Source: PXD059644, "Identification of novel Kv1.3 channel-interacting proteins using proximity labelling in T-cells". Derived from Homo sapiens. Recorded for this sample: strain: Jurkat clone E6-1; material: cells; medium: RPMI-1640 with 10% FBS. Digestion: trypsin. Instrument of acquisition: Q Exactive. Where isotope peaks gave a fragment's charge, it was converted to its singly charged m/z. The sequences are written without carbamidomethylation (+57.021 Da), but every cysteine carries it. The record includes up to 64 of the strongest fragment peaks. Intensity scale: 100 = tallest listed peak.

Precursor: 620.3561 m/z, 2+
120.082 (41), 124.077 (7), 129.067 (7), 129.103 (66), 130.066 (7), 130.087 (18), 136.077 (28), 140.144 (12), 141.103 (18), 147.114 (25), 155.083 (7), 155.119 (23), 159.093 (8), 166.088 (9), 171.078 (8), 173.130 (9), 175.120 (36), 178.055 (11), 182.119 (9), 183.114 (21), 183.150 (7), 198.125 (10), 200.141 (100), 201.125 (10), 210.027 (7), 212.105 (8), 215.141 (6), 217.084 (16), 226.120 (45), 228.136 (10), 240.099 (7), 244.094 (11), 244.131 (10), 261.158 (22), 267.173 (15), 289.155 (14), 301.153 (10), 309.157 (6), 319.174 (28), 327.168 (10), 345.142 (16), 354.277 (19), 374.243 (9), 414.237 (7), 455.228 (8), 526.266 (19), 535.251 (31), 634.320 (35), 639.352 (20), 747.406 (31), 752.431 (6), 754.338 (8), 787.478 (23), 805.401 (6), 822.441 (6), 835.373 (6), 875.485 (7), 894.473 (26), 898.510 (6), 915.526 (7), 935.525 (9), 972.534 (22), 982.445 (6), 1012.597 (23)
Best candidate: NIPQTQALLNK
Conf.: 99%
Alternative assignments: none found
PTMs: none; Monoisotopic mass: 1238.6983 Da; Precursor error: -0.5 ppm; From protein: Protein transport protein Sec24B (SEC24B, O95487); Protein positions: 566-576; Species: Homo sapiens; Neutral mass: 1238.698 Da; Termini: one end was not made by the enzyme; Residues the ladder does not order: N1-I2, T5-L8
Ions assigned: 200.141 (a2), 129.103 (y1-H2O), 147.114 (y1), 787.478 (y7), 1012.597 (y9), 261.158 (y2), 639.352 (internal PQTQAL), 526.266 (internal PQTQA), 130.087 (y1-NH3), 327.168 (internal PQT), 301.153 (internal TQA), 244.131 (y2-NH3), 228.136 (b2), 374.243 (y3), 455.228 (internal PQTQ), 915.526 (y8), 414.237 (internal TQAL), 898.510 (y8-NH3), 309.157 (internal PQT-H2O)